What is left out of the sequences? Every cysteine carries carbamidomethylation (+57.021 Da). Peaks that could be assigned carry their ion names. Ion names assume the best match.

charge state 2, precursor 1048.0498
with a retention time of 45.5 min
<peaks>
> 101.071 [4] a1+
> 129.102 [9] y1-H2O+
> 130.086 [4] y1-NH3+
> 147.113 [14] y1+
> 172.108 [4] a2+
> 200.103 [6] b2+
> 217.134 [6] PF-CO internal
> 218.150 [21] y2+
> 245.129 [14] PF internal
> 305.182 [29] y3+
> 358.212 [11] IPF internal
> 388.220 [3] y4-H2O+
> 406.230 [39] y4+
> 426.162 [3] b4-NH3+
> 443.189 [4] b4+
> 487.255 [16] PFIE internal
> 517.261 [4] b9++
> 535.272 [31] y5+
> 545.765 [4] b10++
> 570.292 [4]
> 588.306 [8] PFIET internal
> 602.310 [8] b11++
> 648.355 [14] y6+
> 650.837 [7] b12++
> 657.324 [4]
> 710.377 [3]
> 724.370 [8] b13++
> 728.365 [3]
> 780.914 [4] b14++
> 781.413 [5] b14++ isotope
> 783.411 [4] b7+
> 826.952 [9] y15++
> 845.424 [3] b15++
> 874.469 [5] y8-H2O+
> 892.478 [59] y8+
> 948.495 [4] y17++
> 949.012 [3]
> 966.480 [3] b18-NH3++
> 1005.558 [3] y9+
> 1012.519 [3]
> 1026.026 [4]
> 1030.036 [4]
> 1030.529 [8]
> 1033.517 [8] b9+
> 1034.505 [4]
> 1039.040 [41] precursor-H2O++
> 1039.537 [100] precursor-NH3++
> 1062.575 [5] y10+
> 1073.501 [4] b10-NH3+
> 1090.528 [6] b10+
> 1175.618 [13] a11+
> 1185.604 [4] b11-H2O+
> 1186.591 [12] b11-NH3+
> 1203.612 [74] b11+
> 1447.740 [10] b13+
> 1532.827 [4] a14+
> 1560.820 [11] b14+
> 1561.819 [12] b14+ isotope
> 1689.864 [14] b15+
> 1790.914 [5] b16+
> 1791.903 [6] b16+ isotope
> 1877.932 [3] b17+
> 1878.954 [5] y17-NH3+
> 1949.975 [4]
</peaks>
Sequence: QAQDLARSYGIPFIETSAK, probability 98%
Formula: C93H147N25O30; Calculated monoisotopic mass: 2094.0746 Da; Precursor error: +5.0 ppm; Intensity explained: 94%; Backbone bonds with an ion: 13 of 18; Source protein: GTPase KRas (KRAS, P01116); Neutral mass: 2094.085 Da; Residues the ladder does not order: Q1-A2, Q3-D4, L5-R7, S8-Y9

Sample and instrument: Sample species: Homo sapiens. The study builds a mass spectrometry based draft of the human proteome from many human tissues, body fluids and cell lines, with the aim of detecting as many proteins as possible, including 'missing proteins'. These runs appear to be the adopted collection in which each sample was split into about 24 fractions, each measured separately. Proteolysis: trypsin. Which fragmentation method? HCD.